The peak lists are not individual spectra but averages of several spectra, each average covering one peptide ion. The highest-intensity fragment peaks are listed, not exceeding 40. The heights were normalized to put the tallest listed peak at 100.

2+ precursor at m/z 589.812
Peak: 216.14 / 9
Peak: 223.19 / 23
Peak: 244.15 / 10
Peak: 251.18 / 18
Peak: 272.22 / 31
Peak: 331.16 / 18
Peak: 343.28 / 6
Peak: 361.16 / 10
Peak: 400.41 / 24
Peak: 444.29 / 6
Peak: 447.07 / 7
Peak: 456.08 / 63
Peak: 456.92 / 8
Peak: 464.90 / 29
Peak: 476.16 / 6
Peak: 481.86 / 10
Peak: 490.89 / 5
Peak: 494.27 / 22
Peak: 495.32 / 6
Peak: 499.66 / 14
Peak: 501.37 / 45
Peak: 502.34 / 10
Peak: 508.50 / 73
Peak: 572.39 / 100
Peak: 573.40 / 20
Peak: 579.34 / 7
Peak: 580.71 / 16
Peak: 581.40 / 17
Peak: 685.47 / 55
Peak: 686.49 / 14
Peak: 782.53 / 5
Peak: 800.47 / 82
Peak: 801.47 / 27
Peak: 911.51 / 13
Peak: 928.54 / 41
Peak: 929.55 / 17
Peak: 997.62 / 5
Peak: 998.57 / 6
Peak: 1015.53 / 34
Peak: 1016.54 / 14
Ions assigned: [(223.19, "a2"), (251.18, "b2"), (272.22, "y2"), (343.28, "y6++"), (361.16, "b3-H2O"), (400.41, "y3"), (464.90, "y8++"), (476.16, "b4-H2O"), (494.27, "b4"), (495.32, "b4 iso1"), (501.37, "y4"), (502.34, "y4 iso1"), (508.50, "y9++"), (572.39, "y5"), (573.40, "y5 iso1"), (579.34, "a5"), (580.71, "p-H2O++"), (685.47, "y6"), (686.49, "y6 iso1"), (782.53, "y7-H2O"), (800.47, "y7"), (801.47, "y7 iso1"), (911.51, "y8-NH3"), (928.54, "y8"), (929.55, "y8 iso1"), (997.62, "y9-H2O"), (998.57, "y9-NH3"), (1015.53, "y9"), (1016.54, "y9 iso1")]
Proposed sequence: YSQDLATKPR 99%
Formula: C51H83N15O17; Theoretical neutral mass: 1177.6091 Da; Explained intensity: 82%; Cleavages seen: 8 of 9; From protein: GTPase ObgE/CgtA (obgE, P42641); Organism: Escherichia coli; Residues whose order the peaks leave open: P9-R10

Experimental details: The biological source of the sample is Escherichia coli. For these spectra the fragmentation method was HCD. Low-resolution MS/MS; allow 0.5 m/z on fragment masses.